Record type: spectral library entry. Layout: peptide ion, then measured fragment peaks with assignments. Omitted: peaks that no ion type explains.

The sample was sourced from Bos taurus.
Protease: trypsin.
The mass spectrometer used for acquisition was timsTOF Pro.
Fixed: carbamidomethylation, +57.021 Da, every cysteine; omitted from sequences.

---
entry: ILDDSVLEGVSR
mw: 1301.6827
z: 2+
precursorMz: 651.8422
mass: [342.20, 344.14, 418.23, 530.24, 544.26, 595.30, 615.32, 643.31, 660.36, 759.42, 828.45, 846.46, 961.48, 1076.52, 1189.57]
int: [10, 13, 21, 6, 8, 9, 7, 7, 72, 18, 19, 22, 15, 100, 11]
label: ["b3", "int(LDD)", "y4", "y10-NH3++", "b5", "y11++", "a6", "b6", "y6", "y7", "y8-H2O", "y8", "y9", "y10", "y11"]
Est. probability: 0.99

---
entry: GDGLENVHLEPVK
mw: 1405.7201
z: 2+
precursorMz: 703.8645
mass: [230.08, 325.15, 343.23, 380.19, 454.26, 472.27, 585.36, 589.34, 617.84, 685.30, 694.86, 695.35, 722.42, 935.45, 935.52, 1046.48, 1064.50, 1064.56, 1406.73]
int: [4, 4, 14, 4, 7, 5, 9, 10, 5, 13, 8, 11, 27, 4, 9, 5, 15, 12, 100]
label: ["b3", "b4-H2O", "y3", "int(HLE)", "y4-H2O", "y4", "y5", "y10++", "y11++", "b7", "precursor-H2O++", "precursor-NH3++", "y6", "b9", "y8", "b10-H2O", "b10", "y9", "precursor"]
Est. probability: 0.99

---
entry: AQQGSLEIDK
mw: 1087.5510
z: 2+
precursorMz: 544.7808
mass: [375.22, 436.23, 487.24, 500.26, 504.26, 617.34, 704.38, 761.40, 871.45, 872.43, 889.46, 1000.48]
int: [21, 21, 9, 15, 32, 21, 13, 84, 14, 75, 100, 10]
label: ["y3", "y8-H2O++", "y4-NH3", "y9-H2O++", "y4", "y5", "y6", "y7", "y8-H2O", "y8-NH3", "y8", "y9-NH3"]
Est. probability: 0.99

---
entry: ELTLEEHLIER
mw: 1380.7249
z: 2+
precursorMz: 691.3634
mass: [417.24, 439.25, 519.78, 530.33, 561.30, 568.29, 586.30, 626.83, 667.38, 697.33, 796.42, 907.46, 925.46, 1038.56, 1139.60]
int: [38, 19, 29, 38, 8, 6, 12, 8, 58, 8, 43, 19, 69, 31, 100]
label: ["y3", "b4-H2O", "y8++", "y4", "y9-H2O++", "b5-H2O", "b5", "y10++", "y5", "b6-H2O", "y6", "y7-H2O", "y7", "y8", "y9"]
Est. probability: 0.99